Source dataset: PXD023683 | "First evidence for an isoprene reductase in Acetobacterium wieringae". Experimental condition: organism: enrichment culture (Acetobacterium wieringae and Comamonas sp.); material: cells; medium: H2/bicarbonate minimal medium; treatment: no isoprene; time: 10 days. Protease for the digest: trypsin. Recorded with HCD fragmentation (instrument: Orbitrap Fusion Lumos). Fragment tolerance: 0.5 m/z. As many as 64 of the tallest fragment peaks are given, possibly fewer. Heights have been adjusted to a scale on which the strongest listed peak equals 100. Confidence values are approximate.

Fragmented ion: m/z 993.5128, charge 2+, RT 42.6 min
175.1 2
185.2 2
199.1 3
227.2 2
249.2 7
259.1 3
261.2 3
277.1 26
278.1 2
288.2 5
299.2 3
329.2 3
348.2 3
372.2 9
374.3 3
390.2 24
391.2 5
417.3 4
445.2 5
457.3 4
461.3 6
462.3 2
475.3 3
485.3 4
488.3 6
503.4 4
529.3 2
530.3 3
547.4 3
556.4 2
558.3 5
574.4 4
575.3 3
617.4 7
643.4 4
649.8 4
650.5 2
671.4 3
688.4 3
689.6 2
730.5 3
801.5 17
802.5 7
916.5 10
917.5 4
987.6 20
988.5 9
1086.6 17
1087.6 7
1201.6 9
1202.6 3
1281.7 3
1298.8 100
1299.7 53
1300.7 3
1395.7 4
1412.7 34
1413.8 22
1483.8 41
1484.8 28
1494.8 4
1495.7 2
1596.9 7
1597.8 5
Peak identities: {"175.1": "y_1 +R", "288.2": "y_2 +I", "417.3": "y_3 +E", "488.3": "y_4 +A", "617.4": "y_5 +E", "730.5": "y_6 +I", "801.5": "y_7 +A", "916.5": "y_8 +D", "987.6": "y_9 +A", "1086.6": "y_10 +V", "1201.6": "y_11 +D", "1298.8": "y_12 +P", "649.8": "y_12(2+)", "1412.7": "y_13 +N", "1483.8": "y_14 +A", "1596.9": "y_15 +I", "277.1": "b_2 +EF", "390.2": "b_3 +L", "503.4": "b_4 +I", "574.4": "b_5 +A", "688.4": "b_6 +N", "1281.7": "y_12-NH3", "1395.7": "y_13-NH3", "259.1": "b_2-H2O", "372.2": "b_3-H2O", "485.3": "b_4-H2O", "556.4": "b_5-H2O", "671.4": "b_6-NH3", "249.2": "a_2", "475.3": "a_4", "391.2": "b_3 iso1", "802.5": "y_7 iso1", "917.5": "y_8 iso1", "988.5": "y_9 iso1", "1087.6": "y_10 iso1", "1202.6": "y_11 iso1", "1299.7": "y_12 iso1", "1413.8": "y_13 iso1", "1484.8": "y_14 iso1", "1597.8": "y_15 iso1"}
Match: EFLIANPDVADAIEAEIR (prob. 99%)
Modified residues: none; Calculated mass: 1985.0106 Da; Mass error: +0.2 ppm; Share of listed intensity explained: 88%; Cleavages seen: 16 of 17; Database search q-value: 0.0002